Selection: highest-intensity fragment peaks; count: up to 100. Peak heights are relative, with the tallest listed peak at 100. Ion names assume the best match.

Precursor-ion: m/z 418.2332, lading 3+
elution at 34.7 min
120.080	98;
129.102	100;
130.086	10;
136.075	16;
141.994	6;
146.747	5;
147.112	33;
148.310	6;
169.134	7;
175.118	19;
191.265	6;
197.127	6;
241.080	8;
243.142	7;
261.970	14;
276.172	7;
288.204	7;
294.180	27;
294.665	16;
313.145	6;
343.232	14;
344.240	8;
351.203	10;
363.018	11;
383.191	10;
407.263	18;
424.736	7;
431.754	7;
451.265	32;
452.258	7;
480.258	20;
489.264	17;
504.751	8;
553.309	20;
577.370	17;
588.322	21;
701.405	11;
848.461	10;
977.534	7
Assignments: 120.080 (F immonium) | 451.265 (y3) | 588.322 (y4) | 553.309 (y8(2+)) | 480.258 (y7-18(2+)) | 175.118 (y1) | 489.264 (y7(2+)) | 294.665 (y4(2+)) | 136.075 (Y immonium) | 701.405 (y5) | 351.203 (y5(2+)) | 848.461 (y6) | 424.736 (y6(2+)) | 977.534 (y7) | 288.204 (y2) | 276.172 (b2)
Peptide: FKEFLHYIR
How sure: secure
Elemental formula: C62H89N15O13
Mass error: +1.1 ppm
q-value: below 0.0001
Precursor neutral mass: 1251.678 Da
Stretches of unproven order: none

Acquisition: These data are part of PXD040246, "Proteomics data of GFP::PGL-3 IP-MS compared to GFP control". Species: Caenorhabditis elegans. Experimental condition: material: embryos; treatment: heat stress (26 °C); extract: GFP-Trap immunoprecipitation. The proteins had been digested by trypsin. Spectra from Orbitrap Exploris 480, fragmentation method HCD.